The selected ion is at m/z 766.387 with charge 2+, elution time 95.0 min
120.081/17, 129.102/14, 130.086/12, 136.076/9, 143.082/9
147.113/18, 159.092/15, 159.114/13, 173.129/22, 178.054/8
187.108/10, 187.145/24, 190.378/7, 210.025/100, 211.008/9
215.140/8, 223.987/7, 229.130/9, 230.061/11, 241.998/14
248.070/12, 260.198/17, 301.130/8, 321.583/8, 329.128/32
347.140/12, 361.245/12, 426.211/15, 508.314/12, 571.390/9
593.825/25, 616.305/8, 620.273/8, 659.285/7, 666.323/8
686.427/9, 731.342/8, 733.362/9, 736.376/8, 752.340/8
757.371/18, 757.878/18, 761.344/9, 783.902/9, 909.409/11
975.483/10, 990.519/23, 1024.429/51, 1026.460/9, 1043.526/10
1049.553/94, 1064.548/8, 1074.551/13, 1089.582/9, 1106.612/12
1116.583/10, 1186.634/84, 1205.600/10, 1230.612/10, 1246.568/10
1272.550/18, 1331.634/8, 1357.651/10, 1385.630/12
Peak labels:
* 571.390 = y(5)
* 686.427 = y(6)
* 1116.583 = y(9)
* 1230.612 = y(10)
* 1331.634 = y(11)
* 666.323 = y(11) 2+
* 173.129 = a(2)
* 757.371 = prec-H2O 2+
* 757.878 = prec-NH3 2+
* 159.092 = W immonium
Match: SLTNDWEDHLAVK[Label:2H(4)] [35%]
Measured neutral mass: 1530.759 Da

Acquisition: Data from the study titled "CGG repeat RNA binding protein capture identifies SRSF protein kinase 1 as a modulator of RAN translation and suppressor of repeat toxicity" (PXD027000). Taxonomy: Homo sapiens. Sample details: strain: HEK293T; material: cells; extract: FLAG pull-down of PP7-tagged RNA. enzyme=trypsin. For these measurements the instrument was Orbitrap Fusion and fragmentation was done by HCD.